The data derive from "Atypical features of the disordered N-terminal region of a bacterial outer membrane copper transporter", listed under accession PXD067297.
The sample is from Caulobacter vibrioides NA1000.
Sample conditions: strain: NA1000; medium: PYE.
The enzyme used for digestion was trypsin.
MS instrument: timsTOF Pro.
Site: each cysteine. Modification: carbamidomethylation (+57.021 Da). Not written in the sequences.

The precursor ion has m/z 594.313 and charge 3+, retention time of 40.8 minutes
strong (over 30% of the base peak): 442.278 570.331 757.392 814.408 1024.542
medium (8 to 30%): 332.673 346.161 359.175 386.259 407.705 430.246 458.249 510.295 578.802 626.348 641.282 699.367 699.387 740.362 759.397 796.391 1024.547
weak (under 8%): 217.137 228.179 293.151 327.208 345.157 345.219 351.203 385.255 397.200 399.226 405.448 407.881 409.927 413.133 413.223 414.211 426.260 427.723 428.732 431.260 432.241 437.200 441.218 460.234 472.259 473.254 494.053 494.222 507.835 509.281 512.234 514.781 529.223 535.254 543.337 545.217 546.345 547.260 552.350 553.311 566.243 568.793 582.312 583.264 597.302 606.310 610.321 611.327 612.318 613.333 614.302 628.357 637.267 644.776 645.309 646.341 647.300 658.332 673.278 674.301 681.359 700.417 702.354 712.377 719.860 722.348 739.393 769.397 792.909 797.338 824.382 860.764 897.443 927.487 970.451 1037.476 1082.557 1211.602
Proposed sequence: IMNVIGEPIDEQGPIR 0.99
Modifications: none; Elemental formula: C77H129N21O25S; Share of listed intensity explained: 55%; Cleavages seen: 10 of 15; Protein: ATP synthase subunit beta (atpD, Q9A2V9); Protein's organism: Caulobacter vibrioides; Residues whose order the peaks leave open: I1-N3, I5-G6, P14-R16
Marked peaks: a2 = 217.137 | internal-MNV = 345.157 | b3 = 359.175 | y3 = 385.255 | internal-VIGE = 399.226 | y7^2 = 407.705 | a4 = 430.246 | b4-17 = 441.218 | y4 = 442.278 | b4 = 458.249 | b5-18 = 553.311 | y10-17^2 = 568.793 | y5 = 570.331 | y11-17^2 = 597.302 | b6-17 = 611.327 | b6 = 628.357 | y6-18 = 681.359 | y6 = 699.387 | b7-18 = 739.393 | b7-17 = 740.362 | b7 = 757.392 | y7-18 = 796.391 | y7 = 814.408 | y8 = 927.487 | y9 = 1024.542 | b10 = 1082.557 | b11 = 1211.602